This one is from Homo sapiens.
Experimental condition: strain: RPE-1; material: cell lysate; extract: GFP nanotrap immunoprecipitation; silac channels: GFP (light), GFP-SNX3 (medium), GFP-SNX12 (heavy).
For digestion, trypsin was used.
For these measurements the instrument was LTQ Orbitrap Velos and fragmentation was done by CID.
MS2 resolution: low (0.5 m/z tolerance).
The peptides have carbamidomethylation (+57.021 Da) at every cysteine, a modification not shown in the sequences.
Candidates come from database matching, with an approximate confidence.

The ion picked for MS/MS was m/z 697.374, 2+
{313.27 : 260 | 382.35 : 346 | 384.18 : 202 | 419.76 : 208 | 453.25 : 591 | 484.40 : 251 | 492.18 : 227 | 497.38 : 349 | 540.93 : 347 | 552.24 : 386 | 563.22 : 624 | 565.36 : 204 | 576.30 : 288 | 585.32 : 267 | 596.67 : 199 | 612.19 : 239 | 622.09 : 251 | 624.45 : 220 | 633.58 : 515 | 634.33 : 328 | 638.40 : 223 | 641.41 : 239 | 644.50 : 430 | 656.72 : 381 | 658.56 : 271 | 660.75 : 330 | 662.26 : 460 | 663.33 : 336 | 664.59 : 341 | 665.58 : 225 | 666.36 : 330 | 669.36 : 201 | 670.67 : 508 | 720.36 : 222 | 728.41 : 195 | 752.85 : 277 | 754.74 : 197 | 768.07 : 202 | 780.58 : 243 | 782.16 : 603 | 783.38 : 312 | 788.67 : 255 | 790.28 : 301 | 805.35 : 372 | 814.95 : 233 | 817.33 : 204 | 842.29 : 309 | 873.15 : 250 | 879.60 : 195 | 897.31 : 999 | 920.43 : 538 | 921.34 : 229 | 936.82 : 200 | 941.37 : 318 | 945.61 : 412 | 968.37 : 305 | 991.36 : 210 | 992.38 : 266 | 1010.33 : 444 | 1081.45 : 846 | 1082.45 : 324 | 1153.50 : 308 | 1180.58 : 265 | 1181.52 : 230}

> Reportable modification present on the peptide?
Yes. What should be reported: a heavy SILAC label on R13.

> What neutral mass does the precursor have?
Multiplying (m/z − 1.00728) by 2 gives a neutral mass of 1392.733 Da.

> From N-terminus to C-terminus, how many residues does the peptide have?
Residues: 13.

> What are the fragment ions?
y3 +SNR[Label:13C(6)] 382.35, y4 +A 453.25, y5 +V 552.24, y7 +TE 782.16, y8 +D 897.31, y9 +L 1010.33, y10 +A 1081.45, y11 +V 1180.58, b3 +NVV 313.27, b4 +A 384.18, b5 +L 497.38, b6 +D 612.19, b8 +TE 842.29, b9 +V 941.37, y9-H2O 992.38, y10 M+1 1082.45, y11 M+1 1181.52

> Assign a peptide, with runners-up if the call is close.
NVVALDTEVASNR[Label:13C(6)] [very high, 99%]